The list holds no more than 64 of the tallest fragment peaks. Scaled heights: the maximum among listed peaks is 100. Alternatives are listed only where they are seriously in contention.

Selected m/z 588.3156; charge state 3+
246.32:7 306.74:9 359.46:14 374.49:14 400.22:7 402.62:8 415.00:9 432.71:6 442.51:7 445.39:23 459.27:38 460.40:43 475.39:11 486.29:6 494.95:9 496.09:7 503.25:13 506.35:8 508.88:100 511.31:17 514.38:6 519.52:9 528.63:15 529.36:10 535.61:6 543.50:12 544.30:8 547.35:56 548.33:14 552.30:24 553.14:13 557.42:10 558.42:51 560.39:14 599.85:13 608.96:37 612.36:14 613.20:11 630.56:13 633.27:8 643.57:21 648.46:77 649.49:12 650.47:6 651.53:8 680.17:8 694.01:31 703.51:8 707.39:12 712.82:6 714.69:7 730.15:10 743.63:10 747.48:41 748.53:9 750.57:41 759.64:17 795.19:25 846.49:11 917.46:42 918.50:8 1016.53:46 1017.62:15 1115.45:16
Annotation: {"y2": 246.32, "y4": 460.40, "y5": 547.35, "y6": 648.46, "y7": 747.48, "y7++": 374.49, "y8": 846.49, "y11++": 557.42, "b4": 503.25, "b6": 707.39, "b8": 917.46, "b8++": 459.27, "b9": 1016.53, "b9++": 508.88, "b10++": 558.42, "b11++": 608.96, "b14++": 759.64, "b15++": 795.19, "y14-H2O++": 743.63, "b11-H2O++": 599.85, "b12-H2O++": 643.57, "b13-H2O++": 694.01, "b14-H2O++": 750.57, "y5 isotope": 548.33, "y6 isotope": 649.49, "y7 isotope": 748.53, "b8 isotope": 918.50, "b9 isotope": 1017.62}
First choice: C[Carbamidomethyl]VGWFGPLVVTSTIAR (confidence 99%)
PTMs: carbamidomethylation on C1 | Elemental formula: C81H127N21O21S | Mass error: +0.8 ppm | Matched intensity: 69% | Backbone bonds with an ion: 10 of 15 | Source protein: Interference hedgehog (ihog, Q9VM64) | Residues: 132-147 | Order not shown by the fragments: C1-W4, P7-L8, T13-I14

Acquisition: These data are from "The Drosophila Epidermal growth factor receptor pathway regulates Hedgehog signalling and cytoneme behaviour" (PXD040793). The sample comes from Drosophila melanogaster. Protein cleavage by trypsin. MS2 spectra: CID, acquired on LTQ Orbitrap Velos. Fragment tolerance: 0.5 m/z.